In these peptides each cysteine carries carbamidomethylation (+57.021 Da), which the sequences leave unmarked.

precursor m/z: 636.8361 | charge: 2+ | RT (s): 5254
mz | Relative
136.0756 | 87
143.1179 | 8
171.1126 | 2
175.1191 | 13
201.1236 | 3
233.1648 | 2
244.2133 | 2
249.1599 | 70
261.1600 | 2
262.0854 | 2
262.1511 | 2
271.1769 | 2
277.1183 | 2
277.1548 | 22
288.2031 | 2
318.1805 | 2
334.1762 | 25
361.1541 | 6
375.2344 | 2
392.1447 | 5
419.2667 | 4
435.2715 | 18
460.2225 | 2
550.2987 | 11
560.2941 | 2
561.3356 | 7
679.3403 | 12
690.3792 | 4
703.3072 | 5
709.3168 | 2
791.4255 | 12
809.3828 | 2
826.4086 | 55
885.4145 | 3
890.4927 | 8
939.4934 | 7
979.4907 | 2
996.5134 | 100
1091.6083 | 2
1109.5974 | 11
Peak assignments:
136.0756: imm Y
143.1179: int. LG-CO
171.1126: int. LG
175.1191: y1
233.1648: int. IF-CO
249.1599: a2
261.1600: int. IF
271.1769: y2-NH3
277.1183: int. FE
277.1548: b2
288.2031: y2
318.1805: int. GIF
334.1762: b3
392.1447: int. FED
435.2715: y3
550.2987: y4
679.3403: y5
809.3828: y6-NH3
826.4086: y6
939.4934: y7
979.4907: y8-NH3
996.5134: y8
1109.5974: y9
Peptide call: YLGIFEDFLR
Probability: 0.99
Lower-ranked matches: none close
Molecular formula: C62H89N13O16
Monoisotopic mass: 1271.6550 Da
Explained intensity: 87%
Bond coverage: 9 of 9
Observed mass: 1271.658 Da
Likely co-fragmented peptide: M[Oxidation]NVVNELSIVTESVLSR [z=3] - b2 262.0854, y2 262.1511, b3 361.1541, y3 375.2344, b4 460.2225, y5 561.3356, y6 690.3792, b6 703.3072, y7 791.4255, y8 890.4927

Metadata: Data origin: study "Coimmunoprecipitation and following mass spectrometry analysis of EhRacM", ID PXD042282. Species: Entamoeba histolytica HM-1:IMSS. Experimental condition: strain: HM-1:IMSS; material: trophozoites; genotype: HA-EhRacM overexpression; treatment: DSP crosslinking; medium: BIS medium; extract: anti-HA co-immunoprecipitation eluate. Cleavage enzyme: trypsin. Mass spectrometer used: Orbitrap Fusion Lumos.